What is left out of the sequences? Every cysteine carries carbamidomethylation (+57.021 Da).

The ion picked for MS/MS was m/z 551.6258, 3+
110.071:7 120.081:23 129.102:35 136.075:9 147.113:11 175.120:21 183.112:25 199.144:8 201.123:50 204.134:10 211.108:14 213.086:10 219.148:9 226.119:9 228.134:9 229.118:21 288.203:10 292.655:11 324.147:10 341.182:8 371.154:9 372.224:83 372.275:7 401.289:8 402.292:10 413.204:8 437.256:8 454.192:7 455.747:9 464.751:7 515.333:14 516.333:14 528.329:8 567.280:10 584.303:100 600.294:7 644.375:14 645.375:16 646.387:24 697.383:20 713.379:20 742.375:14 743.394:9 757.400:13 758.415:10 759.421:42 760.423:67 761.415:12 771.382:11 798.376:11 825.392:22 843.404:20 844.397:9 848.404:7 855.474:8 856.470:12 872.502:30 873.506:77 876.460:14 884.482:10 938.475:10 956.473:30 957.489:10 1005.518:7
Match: GWKPGSETIIPDPAGK (confidence 90%)
PTMs: none
Molecular formula: C75H117N19O23
Matched intensity: 30%
Bonds covered: 6 of 15
Organism: Homo sapiens
Order not fixed by the main ion series: G1-T8, P11-D12, P13-A14
Fragment annotation:
| m/z | ion |
|---|---|
| 147.113 | y1 |
| 204.134 | y2 |
| 372.224 | y4 |
| 584.303 | y6 |
| 292.655 | y6++ |
| 697.383 | y7 |
| 843.404 | b8 |
| 129.102 | y1-H2O |
| 567.280 | y6-NH3 |
| 825.392 | b8-H2O |
| 938.475 | b9-H2O |
| 226.119 | PAG internal |
| 371.154 | PGSE internal |

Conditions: organism=Homo sapiens. Recorded for this sample: strain: HEK293T; material: cell lysate immunoprecipitate; genotype: Flag-DCLK1 overexpression; extract: co-immunoprecipitation. The peptides come from proteins digested with trypsin. Peptides were fragmented with HCD and the spectra were recorded on Q Exactive Plus.